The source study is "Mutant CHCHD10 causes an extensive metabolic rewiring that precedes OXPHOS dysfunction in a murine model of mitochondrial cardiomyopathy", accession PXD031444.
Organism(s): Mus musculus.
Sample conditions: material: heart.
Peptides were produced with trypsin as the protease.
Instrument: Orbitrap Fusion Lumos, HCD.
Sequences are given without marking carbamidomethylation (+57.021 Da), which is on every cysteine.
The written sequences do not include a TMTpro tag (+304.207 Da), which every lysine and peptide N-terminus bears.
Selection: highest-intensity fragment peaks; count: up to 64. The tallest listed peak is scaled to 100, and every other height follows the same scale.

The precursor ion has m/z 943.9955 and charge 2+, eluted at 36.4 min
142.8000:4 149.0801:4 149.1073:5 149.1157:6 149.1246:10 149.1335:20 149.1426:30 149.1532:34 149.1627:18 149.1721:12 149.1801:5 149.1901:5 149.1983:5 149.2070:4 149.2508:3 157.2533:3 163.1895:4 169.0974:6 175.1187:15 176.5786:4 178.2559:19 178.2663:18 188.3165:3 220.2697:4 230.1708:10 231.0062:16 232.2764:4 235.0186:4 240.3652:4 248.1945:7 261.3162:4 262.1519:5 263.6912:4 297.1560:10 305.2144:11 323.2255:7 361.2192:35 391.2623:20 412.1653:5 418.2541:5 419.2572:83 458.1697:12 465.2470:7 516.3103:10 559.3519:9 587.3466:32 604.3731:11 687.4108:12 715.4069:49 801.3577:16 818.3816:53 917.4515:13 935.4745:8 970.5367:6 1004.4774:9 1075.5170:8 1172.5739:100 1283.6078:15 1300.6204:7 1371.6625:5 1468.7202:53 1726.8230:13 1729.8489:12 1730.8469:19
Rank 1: NPAQPASVPGGMDVSR - 0.99
Modified residues: only the fixed ones
Elemental formula: C73[13C]7H132N22[15N]2O26S
Monoisotopic mass: 1885.9641 Da
Mass error: +6.5 ppm
Share of listed intensity explained: 63%
Cleavages seen: 11 of 15
Neutral mass: 1885.976 Da
Stretches of unproven order: P9-D13
Peak assignments:
  169.0974 internal-PA
  175.1187 y1
  262.1519 y2
  297.1560 internal-PAQ
  305.2144 tag ion
  361.2192 y3
  391.2623 a1
  419.2572 b1
  458.1697 internal-PGGMD
  465.2470 internal-PAQPA
  516.3103 b2
  559.3519 a3
  587.3466 b3
  687.4108 a4
  715.4069 b4
  801.3577 y8-NH3
  818.3816 y8
  917.4515 y9
  935.4745 p-NH3^2+
  1004.4774 y10
  1075.5170 y11
  1172.5739 y12
  1283.6078 y13-NH3
  1300.6204 y13
  1371.6625 y14
  1468.7202 y15